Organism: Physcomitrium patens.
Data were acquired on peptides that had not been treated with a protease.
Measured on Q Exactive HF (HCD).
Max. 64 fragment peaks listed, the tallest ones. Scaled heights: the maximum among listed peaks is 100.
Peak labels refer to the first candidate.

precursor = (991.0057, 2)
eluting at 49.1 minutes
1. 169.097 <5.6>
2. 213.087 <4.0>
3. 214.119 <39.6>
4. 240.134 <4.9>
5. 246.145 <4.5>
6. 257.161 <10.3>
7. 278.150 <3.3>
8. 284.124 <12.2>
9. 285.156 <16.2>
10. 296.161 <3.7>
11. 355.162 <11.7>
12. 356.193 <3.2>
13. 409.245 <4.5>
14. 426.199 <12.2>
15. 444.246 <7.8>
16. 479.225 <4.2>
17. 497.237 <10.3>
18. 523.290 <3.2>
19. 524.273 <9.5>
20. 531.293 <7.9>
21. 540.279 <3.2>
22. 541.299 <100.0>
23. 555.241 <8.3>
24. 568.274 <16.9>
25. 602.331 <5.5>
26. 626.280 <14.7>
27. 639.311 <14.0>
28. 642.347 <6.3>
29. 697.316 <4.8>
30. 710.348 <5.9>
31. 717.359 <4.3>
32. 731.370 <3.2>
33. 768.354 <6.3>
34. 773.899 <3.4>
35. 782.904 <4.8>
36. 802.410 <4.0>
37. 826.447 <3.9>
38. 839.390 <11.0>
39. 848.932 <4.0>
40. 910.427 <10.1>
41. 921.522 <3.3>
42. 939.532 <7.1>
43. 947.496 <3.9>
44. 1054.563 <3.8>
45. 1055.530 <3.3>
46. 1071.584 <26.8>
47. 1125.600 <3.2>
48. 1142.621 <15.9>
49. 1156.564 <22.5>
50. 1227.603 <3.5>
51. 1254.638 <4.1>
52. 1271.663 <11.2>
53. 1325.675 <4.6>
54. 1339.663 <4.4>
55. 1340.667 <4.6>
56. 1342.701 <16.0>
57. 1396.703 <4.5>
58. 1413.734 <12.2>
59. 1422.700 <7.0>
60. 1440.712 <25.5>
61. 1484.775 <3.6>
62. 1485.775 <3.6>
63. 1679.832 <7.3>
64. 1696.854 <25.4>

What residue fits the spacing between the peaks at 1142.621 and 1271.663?
Gap 129.042: glutamate (E), residue mass 129.043.

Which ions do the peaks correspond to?
246.145 -> y2, 444.246 -> y4, 541.299 -> y5, 642.347 -> y6, 1071.584 -> y10, 1142.621 -> y11, 1271.663 -> y12, 1342.701 -> y13, 1413.734 -> y14, 1484.775 -> y15, 1696.854 -> y17, 848.932 -> y17 2+, 214.119 -> b3, 285.156 -> b4, 497.237 -> b6, 568.274 -> b7, 639.311 -> b8, 710.348 -> b9, 839.390 -> b10, 910.427 -> b11, 1339.663 -> b15, 1440.712 -> b16, 523.290 -> y5-H2O, 524.273 -> y5-NH3, 1054.563 -> y10-NH3, 1125.600 -> y11-NH3, 1254.638 -> y12-NH3, 1325.675 -> y13-NH3, 1396.703 -> y14-NH3, 1679.832 -> y17-NH3, 479.225 -> b6-H2O, 1422.700 -> b16-H2O, 257.161 -> a4, 540.279 -> a7, 169.097 -> int. AP, 213.087 -> int. PD, 240.134 -> int. AAP, 278.150 -> int. TPP-H2O, 284.124 -> int. APD, 296.161 -> int. TPP, 355.162 -> int. AAPD, 409.245 -> int. PPTL, 426.199 -> int. PDAAA, 531.293 -> int. PKGFT, 555.241 -> int. PDAAAE, 1340.667 -> b15 iso1, 1485.775 -> y15 iso1

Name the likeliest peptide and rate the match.
AAAAPDAAAEAPKGFTPPTLN [99%]

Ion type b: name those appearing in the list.
b3, b4, b6, b7, b8, b9, b10, b11, b15 and b16.

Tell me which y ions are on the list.
y2, y4, y5, y6, y10, y11, y12, y13, y14, y15 and y17.

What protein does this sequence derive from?
Photosystem I reaction center subunit II, chloroplastic (LOC112284129, A0A2K1KE00), residues 55 to 75.

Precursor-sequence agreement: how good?
By calculation the m/z is 991.0049, which means an error of +0.8 ppm.